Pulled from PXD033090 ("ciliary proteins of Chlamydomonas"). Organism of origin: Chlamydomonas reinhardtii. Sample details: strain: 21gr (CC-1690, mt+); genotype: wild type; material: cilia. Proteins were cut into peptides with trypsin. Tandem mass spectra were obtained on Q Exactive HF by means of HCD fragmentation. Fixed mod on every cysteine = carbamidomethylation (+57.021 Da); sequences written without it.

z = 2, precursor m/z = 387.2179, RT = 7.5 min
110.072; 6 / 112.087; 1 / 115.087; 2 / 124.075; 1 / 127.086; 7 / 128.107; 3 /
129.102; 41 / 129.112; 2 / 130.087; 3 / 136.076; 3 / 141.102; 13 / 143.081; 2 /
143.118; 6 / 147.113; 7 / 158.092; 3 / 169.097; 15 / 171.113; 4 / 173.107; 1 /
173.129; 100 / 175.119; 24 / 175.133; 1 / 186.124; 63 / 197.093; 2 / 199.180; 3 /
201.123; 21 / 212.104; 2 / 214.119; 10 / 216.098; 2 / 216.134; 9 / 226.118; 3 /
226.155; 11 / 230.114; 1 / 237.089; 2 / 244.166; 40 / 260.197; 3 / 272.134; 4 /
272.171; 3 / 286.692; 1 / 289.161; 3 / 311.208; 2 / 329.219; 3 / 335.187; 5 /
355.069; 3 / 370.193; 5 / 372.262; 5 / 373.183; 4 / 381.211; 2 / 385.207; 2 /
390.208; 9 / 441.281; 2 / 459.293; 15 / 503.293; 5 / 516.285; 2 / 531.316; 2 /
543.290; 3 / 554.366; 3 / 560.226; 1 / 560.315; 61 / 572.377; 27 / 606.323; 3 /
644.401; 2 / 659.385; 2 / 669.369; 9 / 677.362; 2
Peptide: NVGLTNR (very high, 99%)
PTMs: none | Elemental formula: C31H56N12O11 | Precursor mass error: +2.7 ppm | Intensity explained: 32% | Cleavages seen: 6 of 6 | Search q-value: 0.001 | Measured neutral mass: 772.421 Da | Residues whose order the peaks leave open: none
Peaks accounted for:
112.087 → imm. R-NH3
129.112 → imm. R
158.092 → y_1-NH3
175.119 → y_1
186.124 → a_2
197.093 → b_2-NH3
214.119 → b_2
272.134 → y_2-NH3
289.161 → y_2
373.183 → y_3-NH3
390.208 → y_3
503.293 → y_4
543.290 → y_5-NH3
560.315 → y_5
659.385 → y_6